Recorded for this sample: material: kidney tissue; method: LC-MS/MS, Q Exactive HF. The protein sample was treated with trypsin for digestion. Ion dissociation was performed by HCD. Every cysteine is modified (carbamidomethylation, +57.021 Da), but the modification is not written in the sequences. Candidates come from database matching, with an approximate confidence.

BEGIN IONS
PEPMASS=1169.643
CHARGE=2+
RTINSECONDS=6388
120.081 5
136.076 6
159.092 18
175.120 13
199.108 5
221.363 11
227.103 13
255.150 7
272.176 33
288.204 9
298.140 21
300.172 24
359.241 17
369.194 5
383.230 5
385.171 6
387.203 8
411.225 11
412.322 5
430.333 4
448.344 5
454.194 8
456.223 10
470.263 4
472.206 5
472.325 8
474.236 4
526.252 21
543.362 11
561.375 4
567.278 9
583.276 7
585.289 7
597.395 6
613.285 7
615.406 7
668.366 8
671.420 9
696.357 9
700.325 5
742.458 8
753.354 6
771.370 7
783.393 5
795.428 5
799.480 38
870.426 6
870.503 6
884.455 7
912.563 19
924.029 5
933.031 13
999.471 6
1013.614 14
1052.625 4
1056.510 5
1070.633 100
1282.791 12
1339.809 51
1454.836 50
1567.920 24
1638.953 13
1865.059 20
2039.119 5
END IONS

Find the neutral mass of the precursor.
Mass (neutral) 2337.271 Da, computed as (m/z − 1.00728) × 2.

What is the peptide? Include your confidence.
WLSSPEALDGIVGTLGAQALALR
Estimated probability: 99%
Other contenders: nothing close

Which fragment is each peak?
159.092 is Imm-W | 175.120 is y1 | 199.108 is internal-PE-28 | 227.103 is internal-PE | 272.176 is a2 | 288.204 is y2 | 298.140 is internal-PEA | 300.172 is b2 | 359.241 is y3 | 369.194 is b3-18 | 385.171 is internal-SPEA | 387.203 is b3 | 411.225 is internal-PEAL | 456.223 is b4-18 | 472.325 is y4 | 474.236 is b4 | 526.252 is internal-PEALD | 543.362 is y5 | 583.276 is internal-PEALDG | 671.420 is y6 | 742.458 is y7 | 753.354 is b7-18 | 771.370 is b7 | 799.480 is y8 | 884.455 is b8 | 912.563 is y9 | 924.029 is y19-18^2+ | 933.031 is y19^2+ | 999.471 is b9 | 1013.614 is y10 | 1052.625 is y11-18 | 1056.510 is b10 | 1070.633 is y11 | 1282.791 is y13 | 1339.809 is y14 | 1454.836 is y15 | 1567.920 is y16 | 1638.953 is y17 | 1865.059 is y19 | 2039.119 is y21

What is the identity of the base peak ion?
m/z 1070.633 is due to y11, that is, the last 11 residues (GTLGAQALALR), charge 1+.

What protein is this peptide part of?
Exocyst complex component 3-like protein 2 (EXOC3L2, Q2M3D2), residues 584 to 606.

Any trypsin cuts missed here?
None were missed.